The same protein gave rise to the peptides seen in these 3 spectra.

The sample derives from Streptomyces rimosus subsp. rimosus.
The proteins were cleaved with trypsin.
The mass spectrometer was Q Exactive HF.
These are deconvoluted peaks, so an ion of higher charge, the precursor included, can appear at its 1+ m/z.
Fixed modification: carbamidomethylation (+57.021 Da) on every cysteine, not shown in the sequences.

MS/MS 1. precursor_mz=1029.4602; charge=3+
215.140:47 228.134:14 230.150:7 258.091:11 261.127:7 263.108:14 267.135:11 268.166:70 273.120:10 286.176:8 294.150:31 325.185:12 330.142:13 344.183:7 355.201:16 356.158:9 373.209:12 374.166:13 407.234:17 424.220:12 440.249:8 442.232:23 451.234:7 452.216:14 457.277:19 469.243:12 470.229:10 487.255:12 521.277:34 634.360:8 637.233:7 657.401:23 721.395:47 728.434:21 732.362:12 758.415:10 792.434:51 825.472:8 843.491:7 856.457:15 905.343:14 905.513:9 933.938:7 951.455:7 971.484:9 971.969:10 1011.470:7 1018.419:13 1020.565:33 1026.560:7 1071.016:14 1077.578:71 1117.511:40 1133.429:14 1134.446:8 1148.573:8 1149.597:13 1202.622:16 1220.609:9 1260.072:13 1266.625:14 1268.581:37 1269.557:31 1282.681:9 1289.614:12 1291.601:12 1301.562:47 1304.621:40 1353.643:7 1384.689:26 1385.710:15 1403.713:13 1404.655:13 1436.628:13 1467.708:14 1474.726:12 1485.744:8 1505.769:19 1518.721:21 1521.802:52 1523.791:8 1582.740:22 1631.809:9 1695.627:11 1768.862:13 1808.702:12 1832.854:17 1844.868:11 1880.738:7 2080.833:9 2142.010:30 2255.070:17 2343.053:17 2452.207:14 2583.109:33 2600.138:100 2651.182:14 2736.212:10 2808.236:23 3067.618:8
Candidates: {"ITASNPCSEYMHLDNSSCNLASLNLM(ox)K": 0.99}
Peak labels: 215.14 b2; 230.15 y2-CH4SO; 268.17 b3-H2O; 273.12 int ASN; 286.18 b3; 294.15 y2; 355.20 b4-H2O; 373.21 b4; 374.17 int TASN; 407.23 y3; 457.28 y4-CH4SO; 469.24 b5-H2O; 470.23 b5-NH3; 487.26 b5; 521.28 y4; 634.36 y5; 637.23 int PCSEY; 721.40 y6; 728.43 y7-CH4SO; 792.43 y7; 905.51 y8; 1202.62 y11-CH4SO; 1266.63 y11; 1353.64 y12; 1436.63 y25²⁺; 1467.71 y13; 1518.72 y14-CH4SO; 1582.74 y14; 1631.81 y15-CH4SO; 1768.86 y16-CH4SO; 1832.85 y16; 2343.05 y20; 2583.11 y22-NH3; 2600.14 y22; 2808.24 y25-CH4SO

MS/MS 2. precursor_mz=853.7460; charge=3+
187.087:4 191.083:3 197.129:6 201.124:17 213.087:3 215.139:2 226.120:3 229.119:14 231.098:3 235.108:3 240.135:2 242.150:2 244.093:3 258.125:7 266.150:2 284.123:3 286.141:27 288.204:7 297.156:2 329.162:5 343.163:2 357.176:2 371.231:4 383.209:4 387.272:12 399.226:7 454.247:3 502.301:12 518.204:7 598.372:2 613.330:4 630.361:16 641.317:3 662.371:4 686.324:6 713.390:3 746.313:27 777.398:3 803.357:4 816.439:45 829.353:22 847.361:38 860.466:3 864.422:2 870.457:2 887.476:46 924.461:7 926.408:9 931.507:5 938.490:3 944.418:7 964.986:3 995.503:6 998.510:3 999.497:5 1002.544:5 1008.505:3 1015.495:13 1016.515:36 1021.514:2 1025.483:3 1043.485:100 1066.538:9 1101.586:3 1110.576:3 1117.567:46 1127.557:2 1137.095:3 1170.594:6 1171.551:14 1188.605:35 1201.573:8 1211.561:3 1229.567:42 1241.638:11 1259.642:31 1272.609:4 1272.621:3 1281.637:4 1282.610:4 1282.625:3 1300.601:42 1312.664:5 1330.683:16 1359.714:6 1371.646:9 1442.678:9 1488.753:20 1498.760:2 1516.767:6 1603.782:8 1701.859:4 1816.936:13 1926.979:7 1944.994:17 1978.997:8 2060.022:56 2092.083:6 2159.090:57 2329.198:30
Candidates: {"RMDDLDTPVWAAATEAWQDVIR": 0.99}
Peak labels: 197.13 int PV; 201.12 int DL-CO; 213.09 int TE-H2O; 229.12 int DL; 231.10 int TE; 244.09 int QD; 258.13 int WA; 288.20 y2; 329.16 int WAA; 343.16 int QDV; 383.21 int PVW; 387.27 y3; 454.25 int PVWA; 502.30 y4; 518.20 b4; 613.33 y5-NH3; 630.36 y5; 686.32 b12²⁺; 746.31 b6; 816.44 y6; 829.35 b7-H2O; 847.36 b7; 870.46 y7-NH3; 887.48 y7; 926.41 b8-H2O; 944.42 b8; 964.99 y17²⁺; 998.51 y8-H2O; 999.50 y8-NH3; 1015.50 a9; 1016.52 y8; 1021.51 y18²⁺; 1025.48 b9-H2O; 1043.49 b9; 1117.57 y9; 1170.59 y10-H2O; 1188.61 y10; 1201.57 a10; 1211.56 b10-H2O; 1229.57 b10; 1241.64 y11-H2O; 1259.64 y11; 1272.61 a11; 1300.60 b11; 1312.66 y12-H2O; 1330.68 y12; 1371.65 b12; 1442.68 b13; 1498.76 y13-H2O; 1516.77 y13

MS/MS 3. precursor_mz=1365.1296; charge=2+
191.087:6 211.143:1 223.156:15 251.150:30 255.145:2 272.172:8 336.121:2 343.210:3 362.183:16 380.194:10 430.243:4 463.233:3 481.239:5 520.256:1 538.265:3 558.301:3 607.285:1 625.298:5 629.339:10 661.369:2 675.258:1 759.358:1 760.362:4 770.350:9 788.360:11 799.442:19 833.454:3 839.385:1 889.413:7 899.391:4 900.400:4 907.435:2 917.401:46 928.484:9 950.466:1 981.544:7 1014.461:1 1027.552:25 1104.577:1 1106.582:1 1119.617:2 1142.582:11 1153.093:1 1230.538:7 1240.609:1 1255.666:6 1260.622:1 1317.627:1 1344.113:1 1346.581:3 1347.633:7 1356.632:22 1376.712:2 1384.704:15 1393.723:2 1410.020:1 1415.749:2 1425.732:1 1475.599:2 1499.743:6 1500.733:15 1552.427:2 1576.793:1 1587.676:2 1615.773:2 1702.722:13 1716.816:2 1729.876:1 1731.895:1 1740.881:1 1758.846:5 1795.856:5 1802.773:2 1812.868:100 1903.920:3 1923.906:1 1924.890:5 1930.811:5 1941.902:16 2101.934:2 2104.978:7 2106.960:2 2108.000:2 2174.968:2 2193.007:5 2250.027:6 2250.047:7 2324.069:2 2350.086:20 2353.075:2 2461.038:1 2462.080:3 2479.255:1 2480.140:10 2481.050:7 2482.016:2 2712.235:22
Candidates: {"HLETGSYEPTDDELDVEGLAQSAPR": 0.99}
Peak labels: 223.16 a2; 251.15 b2; 255.15 y2-NH3; 272.17 y2; 343.21 y3; 362.18 b3-H2O; 380.19 b3; 430.24 y4; 463.23 b4-H2O; 481.24 b4; 520.26 b5-H2O; 538.27 b5; 558.30 y5; 607.29 b6-H2O; 625.30 b6; 629.34 y6; 760.36 a7; 770.35 b7-H2O; 788.36 b7; 799.44 y8; 889.41 a8; 899.39 b8-H2O; 900.40 b8-H2O M+1; 917.40 b8; 928.48 y9; 1014.46 b9; 1027.55 y10; 1142.58 y11; 1230.54 b11; 1255.67 y12; 1356.63 precursor-NH3²⁺; 1384.70 y13; 1499.74 y14; 1587.68 b14; 1702.72 b15; 1795.86 y17-NH3; 1812.87 y17; 1923.91 y18-H2O; 1924.89 y18-NH3; 1930.81 b17; 1941.90 y18; 2104.98 y19; 2174.97 y20-NH3; 2350.09 y22; 2462.08 y23-NH3

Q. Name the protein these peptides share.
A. Vitamin B12-dependent ribonucleotide reductase (nrdJ, A0ABY3YX39).

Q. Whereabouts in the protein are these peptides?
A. ITASNPCSEYMHLDNSSCNLASLNLMK (360-386), RMDDLDTPVWAAATEAWQDVIR (516-537), HLETGSYEPTDDELDVEGLAQSAPR (862-886).

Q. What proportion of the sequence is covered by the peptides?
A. The protein has 958 residues and they cover 74 of them (8%).